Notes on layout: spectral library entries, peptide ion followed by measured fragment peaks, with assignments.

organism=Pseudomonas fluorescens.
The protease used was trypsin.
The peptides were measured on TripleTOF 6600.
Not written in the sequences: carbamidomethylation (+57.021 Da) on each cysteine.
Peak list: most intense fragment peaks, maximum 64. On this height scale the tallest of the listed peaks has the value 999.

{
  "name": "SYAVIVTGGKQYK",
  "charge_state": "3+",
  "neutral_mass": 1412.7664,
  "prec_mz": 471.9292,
  "ms2": [[86.10,36,"imm L/I"],[129.10,39,"y1-H2O"],[136.08,16,"imm Y"],[143.12,16],[171.11,24],[173.13,98],[185.17,14],[200.14,24],[201.12,47],[207.11,15],[213.16,18],[223.11,278,"a2"],[251.10,120,"b2"],[255.15,62],[272.17,15],[322.14,29,"b3"],[358.19,24],[386.21,15],[430.97,15],[440.75,19,"y8++"],[443.23,19],[470.27,699],[473.69,16],[474.27,16],[489.30,46],[497.29,29,"y9++"],[532.29,18],[546.82,61,"y10++"],[554.32,30],[559.65,52],[571.29,35],[583.35,22],[589.32,75],[602.39,74],[612.25,57],[617.85,15],[618.33,27],[643.35,65],[660.38,197],[672.41,73],[680.37,83,"y6"],[703.44,19],[713.42,19],[715.37,117],[729.41,71],[743.44,20],[771.40,57],[773.46,92],[781.42,186,"y7"],[800.49,66],[842.52,181],[860.43,14],[880.49,115,"y8"],[920.53,30],[939.02,999],[941.51,552],[945.58,19],[993.56,30,"y9"],[1007.56,244],[1106.63,68],[1163.69,602,"y11"],[1393.73,107],[1655.87,22],[1677.93,18]]
}
Certainty: 99%

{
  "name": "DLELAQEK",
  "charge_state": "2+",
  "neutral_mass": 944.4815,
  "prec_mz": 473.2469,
  "ms2": [[86.10,20,"imm L/I"],[120.08,13],[201.12,258,"a2"],[205.10,24],[229.12,148,"b2"],[260.14,13],[276.16,20,"y2"],[306.15,44],[321.93,11],[322.69,84],[358.16,116,"b3"],[364.21,66],[373.22,21],[377.22,15],[387.19,25,"y3-NH3"],[392.72,11],[404.21,50,"y3"],[418.20,12],[442.23,10,"internal-ELAQ"],[466.26,256],[471.25,48,"b4"],[475.26,999],[542.28,19,"b5"],[547.32,72],[588.34,428,"y5"],[644.37,318],[661.29,11],[699.37,93,"y6-H2O"],[717.38,860,"y6"],[745.42,22],[802.44,40],[840.45,17],[927.48,25],[943.53,41],[946.50,700]]
}
Certainty: 99%

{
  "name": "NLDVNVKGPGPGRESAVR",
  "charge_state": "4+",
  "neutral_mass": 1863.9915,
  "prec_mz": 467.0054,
  "ms2": [[84.08,12,"imm K-NH3"],[86.10,45,"imm L/I"],[87.06,23,"a1"],[88.04,38,"imm D"],[129.10,40],[141.10,13],[148.06,16],[175.12,22,"y1"],[183.11,25],[186.12,13,"internal-KG"],[187.11,32,"internal-DV-CO"],[200.14,179,"a2"],[215.10,13,"internal-DV"],[228.14,66,"b2"],[309.11,13],[329.14,31,"internal-DVN"],[338.17,14],[343.16,11,"b3"],[376.17,11],[395.21,19],[404.22,17,"y12+++"],[436.24,18,"y8++"],[452.22,11],[458.49,166],[462.75,34,"precursor-NH3++++"],[463.00,10,"precursor-NH3++++ isotope"],[464.75,64,"y9++"],[464.92,143],[465.03,20],[475.27,81,"y14+++"],[508.29,124,"y15+++"],[513.28,103,"y10++"],[522.22,22],[523.29,11],[531.32,16],[542.79,19],[546.63,999,"y16+++"],[557.34,13],[561.30,14,"y5"],[584.99,19],[597.32,14,"y12-NH3++"],[623.34,33],[630.39,14],[655.37,65,"y13++"],[712.39,92,"y14++"],[715.37,13],[718.37,23],[730.39,42],[817.42,45],[831.44,23],[929.52,340],[931.11,30],[931.50,409],[936.25,12],[1082.57,441,"y11"],[1210.67,228,"y12"],[1246.69,12],[1406.76,15,"y14-NH3"],[1750.96,166,"y17"],[1760.94,181],[1760.95,33],[1788.95,11],[1831.96,45],[1866.02,704]]
}
Certainty: 99%

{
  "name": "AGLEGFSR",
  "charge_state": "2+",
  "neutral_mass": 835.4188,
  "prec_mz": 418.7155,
  "ms2": [[86.10,71,"imm L/I"],[129.07,12,"b2"],[134.99,10],[142.03,11],[160.04,16],[175.12,14,"y1"],[176.02,21],[192.02,28],[233.04,25],[242.15,37,"b3"],[243.14,14],[262.15,19,"y2"],[283.03,289],[371.19,38,"b4"],[375.24,10],[398.25,59],[401.02,117],[402.01,12],[409.22,24,"y3"],[420.56,16],[432.25,17],[466.24,321,"y4"],[483.34,16],[489.27,39],[511.33,56],[561.30,49],[577.27,46,"y5-H2O"],[595.28,490,"y5"],[601.30,11],[618.32,91],[639.39,20],[708.37,85,"y6"],[708.37,42],[729.35,27],[746.38,32],[765.39,101,"y7"],[836.43,999,"precursor"]]
}
Certainty: 99%